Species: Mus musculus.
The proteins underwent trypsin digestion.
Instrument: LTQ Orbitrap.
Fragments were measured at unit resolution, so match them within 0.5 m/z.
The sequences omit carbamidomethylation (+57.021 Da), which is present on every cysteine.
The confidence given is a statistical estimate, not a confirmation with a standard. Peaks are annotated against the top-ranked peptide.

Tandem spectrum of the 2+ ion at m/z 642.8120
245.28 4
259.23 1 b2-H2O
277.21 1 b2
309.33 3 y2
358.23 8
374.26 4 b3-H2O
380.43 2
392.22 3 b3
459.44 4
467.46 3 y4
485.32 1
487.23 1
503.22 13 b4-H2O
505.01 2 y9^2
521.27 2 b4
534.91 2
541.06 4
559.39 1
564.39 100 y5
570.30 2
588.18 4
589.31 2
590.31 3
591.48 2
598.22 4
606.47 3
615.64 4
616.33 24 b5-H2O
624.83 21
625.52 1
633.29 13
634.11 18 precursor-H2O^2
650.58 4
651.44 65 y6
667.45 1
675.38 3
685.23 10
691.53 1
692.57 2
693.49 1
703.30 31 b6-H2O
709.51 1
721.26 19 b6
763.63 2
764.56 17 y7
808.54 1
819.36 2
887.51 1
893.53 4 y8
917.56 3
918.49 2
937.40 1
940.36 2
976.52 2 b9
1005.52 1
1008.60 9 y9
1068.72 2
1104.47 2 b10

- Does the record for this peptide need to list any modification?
  Yes. What should be reported: a heavy SILAC label on R11.

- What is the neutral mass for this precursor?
  1283.609 Da, which is the difference m/z − 1.00728 multiplied by 2.

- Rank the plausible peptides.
  1. EFDELSPSAQR[Label:13C(6)]: 0.99

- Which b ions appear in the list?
  b2, b3, b4, b6, b9 and b10.